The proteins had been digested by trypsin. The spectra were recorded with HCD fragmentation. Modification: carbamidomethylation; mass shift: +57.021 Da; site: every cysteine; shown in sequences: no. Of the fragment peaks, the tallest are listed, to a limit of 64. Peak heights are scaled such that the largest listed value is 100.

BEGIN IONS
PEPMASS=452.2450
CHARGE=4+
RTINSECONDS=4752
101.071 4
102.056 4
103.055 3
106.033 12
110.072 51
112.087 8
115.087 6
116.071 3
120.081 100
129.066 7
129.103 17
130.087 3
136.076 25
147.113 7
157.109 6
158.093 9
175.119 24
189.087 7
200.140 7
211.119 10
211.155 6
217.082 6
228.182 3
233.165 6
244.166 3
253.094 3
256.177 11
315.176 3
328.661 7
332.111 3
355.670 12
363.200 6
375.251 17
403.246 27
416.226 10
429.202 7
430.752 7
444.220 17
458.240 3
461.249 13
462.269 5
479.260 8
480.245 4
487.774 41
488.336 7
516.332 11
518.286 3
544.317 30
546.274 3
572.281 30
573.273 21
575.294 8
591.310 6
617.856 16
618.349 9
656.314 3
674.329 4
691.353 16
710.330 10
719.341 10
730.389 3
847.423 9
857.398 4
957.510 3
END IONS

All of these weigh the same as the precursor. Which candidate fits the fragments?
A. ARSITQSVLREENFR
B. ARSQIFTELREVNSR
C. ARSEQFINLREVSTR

(C)

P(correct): 99%
Interpreted peaks:
m/z 175.119: y(1)
m/z 363.200: y(3)
m/z 462.269: y(4)
m/z 591.310: y(5)
m/z 430.752: y(7)^2
m/z 487.774: y(8)^2
m/z 544.317: y(9)^2
m/z 617.856: y(10)^2
m/z 315.176: b(3)
m/z 158.093: b(3)^2
m/z 444.220: b(4)
m/z 572.281: b(5)
m/z 719.341: b(6)
m/z 157.109: y(1)-H2O
m/z 730.389: y(6)-NH3
m/z 957.510: y(8)-NH3
m/z 479.260: y(8)-NH3^2
m/z 211.119: b(2)-NH3
m/z 416.226: a(4)
m/z 691.353: a(6)
m/z 189.087: internal-ST
m/z 217.082: internal-SE
m/z 101.071: Imm-Q
m/z 102.056: Imm-E
m/z 112.087: Imm-R-NH3
m/z 120.081: Imm-F